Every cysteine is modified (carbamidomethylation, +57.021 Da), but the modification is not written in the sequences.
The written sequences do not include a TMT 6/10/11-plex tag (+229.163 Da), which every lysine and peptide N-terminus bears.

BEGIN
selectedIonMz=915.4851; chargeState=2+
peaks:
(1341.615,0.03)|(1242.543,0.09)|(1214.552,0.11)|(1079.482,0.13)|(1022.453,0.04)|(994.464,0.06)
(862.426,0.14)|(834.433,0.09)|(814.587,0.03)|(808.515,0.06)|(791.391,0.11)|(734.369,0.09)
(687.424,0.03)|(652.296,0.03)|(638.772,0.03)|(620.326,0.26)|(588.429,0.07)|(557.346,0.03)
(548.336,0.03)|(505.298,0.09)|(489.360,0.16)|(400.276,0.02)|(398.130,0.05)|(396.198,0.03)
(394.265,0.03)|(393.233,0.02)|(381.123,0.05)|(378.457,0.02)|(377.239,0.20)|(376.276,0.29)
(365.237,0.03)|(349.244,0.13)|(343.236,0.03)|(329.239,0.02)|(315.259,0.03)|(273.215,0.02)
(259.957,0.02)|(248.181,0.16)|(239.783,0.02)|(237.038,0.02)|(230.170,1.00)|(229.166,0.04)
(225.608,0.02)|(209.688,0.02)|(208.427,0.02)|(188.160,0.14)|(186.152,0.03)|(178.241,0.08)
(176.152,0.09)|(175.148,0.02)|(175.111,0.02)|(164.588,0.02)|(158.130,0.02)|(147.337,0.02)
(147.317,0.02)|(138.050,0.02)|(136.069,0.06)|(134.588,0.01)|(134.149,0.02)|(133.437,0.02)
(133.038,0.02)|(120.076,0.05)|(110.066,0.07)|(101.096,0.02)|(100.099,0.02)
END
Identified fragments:
m/z 230.170: whole tag
m/z 376.276: y1
m/z 620.326: b3
m/z 377.239: b1
m/z 489.360: y2
m/z 862.426: b6
m/z 1079.482: b8
m/z 349.244: a1
m/z 1214.552: a9
m/z 791.391: b5
m/z 505.298: b2
m/z 734.369: b4
m/z 1242.543: b9
m/z 834.433: a6
m/z 588.429: y3
m/z 808.515: y5
m/z 994.464: a7
m/z 381.123: internal CGY
m/z 1022.453: b7
m/z 1341.615: b10
Potential peptides:
  FQDNGACGYVLK [99%]
Modified residues: only the fixed ones
Molecular formula: C76[13C]8H130N18[15N]2O23S
Bonds covered: 11 of 11
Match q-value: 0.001
Source protein: 1-phosphatidylinositol 4,5-bisphosphate phosphodiesterase delta-1 (PLCD1, P51178)
Organism: Homo sapiens
Neutral mass: 1828.956 Da
Order taken from the database: none

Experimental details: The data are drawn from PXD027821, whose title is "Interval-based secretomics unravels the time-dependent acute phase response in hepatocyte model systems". The sample was prepared from Homo sapiens. Sample details: material: secretome (cell culture supernatant). The digestion used trypsin. Mass spectrometer used: Q Exactive.